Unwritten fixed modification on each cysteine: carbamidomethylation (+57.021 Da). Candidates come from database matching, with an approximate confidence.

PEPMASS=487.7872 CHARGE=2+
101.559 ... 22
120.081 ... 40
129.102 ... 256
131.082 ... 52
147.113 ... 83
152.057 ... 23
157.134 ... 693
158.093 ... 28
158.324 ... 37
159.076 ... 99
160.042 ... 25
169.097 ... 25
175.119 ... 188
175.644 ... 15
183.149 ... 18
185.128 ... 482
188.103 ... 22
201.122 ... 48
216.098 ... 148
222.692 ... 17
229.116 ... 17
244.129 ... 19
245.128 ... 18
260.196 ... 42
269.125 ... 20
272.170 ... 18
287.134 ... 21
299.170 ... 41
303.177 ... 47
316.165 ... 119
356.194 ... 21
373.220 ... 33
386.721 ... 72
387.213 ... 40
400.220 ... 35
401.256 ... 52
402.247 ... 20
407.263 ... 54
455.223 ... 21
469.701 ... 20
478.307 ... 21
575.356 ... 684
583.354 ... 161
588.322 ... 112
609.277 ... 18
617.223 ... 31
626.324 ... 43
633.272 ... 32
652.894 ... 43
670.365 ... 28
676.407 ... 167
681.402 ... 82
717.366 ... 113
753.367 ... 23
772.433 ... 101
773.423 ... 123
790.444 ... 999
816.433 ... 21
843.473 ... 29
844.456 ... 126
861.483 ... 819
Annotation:
147.11 → y1 +K
260.20 → y2 +I
407.26 → y3 +F
478.31 → y4 +A
575.36 → y5 +P
676.41 → y6 +T
790.44 → y7 +N
861.48 → y8 +A
185.13 → b2 +IA
299.17 → b3 +N
400.22 → b4 +T
129.10 → y1-H2O
772.43 → y7-H2O
773.42 → y7-NH3
386.72 → y7-H2O(2+)
387.21 → y7-NH3(2+)
843.47 → y8-H2O
844.46 → y8-NH3
157.13 → a2
169.10 → int. PA
188.10 → int. NT-CO
216.10 → int. NT
269.13 → int. ANT-H2O
287.13 → int. ANT
316.17 → int. PAF
120.08 → Imm-F
Putative IDs:
1. IANTPAFIK	confident
Mods: none; Calculated monoisotopic mass: 973.5597 Da; Share of listed intensity explained: 77%; Cleavages seen: 8 of 8; Species: Escherichia coli

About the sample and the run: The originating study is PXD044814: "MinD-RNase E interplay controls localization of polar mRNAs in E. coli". This sample is of Escherichia coli origin. Sample conditions: strain: chi1488 (minicell-producing); material: minicells (cell poles); extract: anti-GFP pull-down of MS2-GFP-bound RNA, on-bead tryptic digest. Cleaved with trypsin. The experiment used Q Exactive Plus as its mass spectrometer. These are deconvoluted peaks, so an ion of higher charge, the precursor included, can appear at its 1+ m/z.